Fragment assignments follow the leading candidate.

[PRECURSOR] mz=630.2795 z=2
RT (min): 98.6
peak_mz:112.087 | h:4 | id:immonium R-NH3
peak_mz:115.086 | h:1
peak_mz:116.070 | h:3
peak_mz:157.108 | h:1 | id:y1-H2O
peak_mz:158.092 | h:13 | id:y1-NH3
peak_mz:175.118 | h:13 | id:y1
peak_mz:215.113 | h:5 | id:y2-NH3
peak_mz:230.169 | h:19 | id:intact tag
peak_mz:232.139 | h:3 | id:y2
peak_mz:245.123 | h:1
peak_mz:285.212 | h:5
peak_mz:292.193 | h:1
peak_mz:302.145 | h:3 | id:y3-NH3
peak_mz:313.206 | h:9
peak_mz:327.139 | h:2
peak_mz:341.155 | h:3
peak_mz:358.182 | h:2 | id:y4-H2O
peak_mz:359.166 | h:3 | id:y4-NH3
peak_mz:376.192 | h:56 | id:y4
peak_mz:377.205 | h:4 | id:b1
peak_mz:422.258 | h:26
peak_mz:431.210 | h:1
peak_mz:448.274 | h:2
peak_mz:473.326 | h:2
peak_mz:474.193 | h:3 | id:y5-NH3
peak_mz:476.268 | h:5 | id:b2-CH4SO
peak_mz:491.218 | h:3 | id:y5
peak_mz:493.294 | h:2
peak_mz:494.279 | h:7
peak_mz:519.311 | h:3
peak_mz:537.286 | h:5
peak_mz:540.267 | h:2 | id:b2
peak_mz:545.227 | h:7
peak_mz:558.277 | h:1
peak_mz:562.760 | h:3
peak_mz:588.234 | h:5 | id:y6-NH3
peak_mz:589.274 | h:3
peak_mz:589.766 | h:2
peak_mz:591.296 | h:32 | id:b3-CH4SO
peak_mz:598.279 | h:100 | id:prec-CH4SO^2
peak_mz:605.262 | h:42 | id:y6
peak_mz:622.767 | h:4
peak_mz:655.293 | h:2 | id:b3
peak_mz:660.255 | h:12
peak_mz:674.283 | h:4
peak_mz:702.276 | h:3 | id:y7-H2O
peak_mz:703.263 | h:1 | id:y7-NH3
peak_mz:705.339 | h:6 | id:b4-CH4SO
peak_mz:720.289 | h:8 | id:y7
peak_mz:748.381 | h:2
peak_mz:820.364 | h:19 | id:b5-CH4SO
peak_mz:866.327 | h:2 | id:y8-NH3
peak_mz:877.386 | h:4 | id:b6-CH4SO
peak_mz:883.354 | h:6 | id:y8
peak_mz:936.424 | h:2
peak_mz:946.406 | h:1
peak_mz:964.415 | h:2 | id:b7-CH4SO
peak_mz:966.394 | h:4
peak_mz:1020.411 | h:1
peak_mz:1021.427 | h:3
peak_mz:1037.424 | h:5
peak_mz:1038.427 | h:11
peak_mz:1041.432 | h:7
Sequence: (+229.16)-M(+15.99)YDNDGSGR
Posterior probability: 0.99
Mods: a TMT 6/10/11-plex tag on the N-terminus and oxidation on M1
Theoretical neutral mass: 1258.5451 Da
Precursor error: -0.5 ppm
Intensity explained: 72%
Backbone bonds with an ion: 7 of 8
Source protein: EF-hand domain-containing protein (CHLRE_10g466650v5, A8I1S7)
Location: 193-201
Protein's organism: Chlamydomonas reinhardtii
Order taken from the database: G6-S7

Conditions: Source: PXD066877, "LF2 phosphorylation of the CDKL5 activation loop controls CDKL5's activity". Sample organism: Chlamydomonas reinhardtii. Protease for the digest: trypsin. Fragmentation | HCD.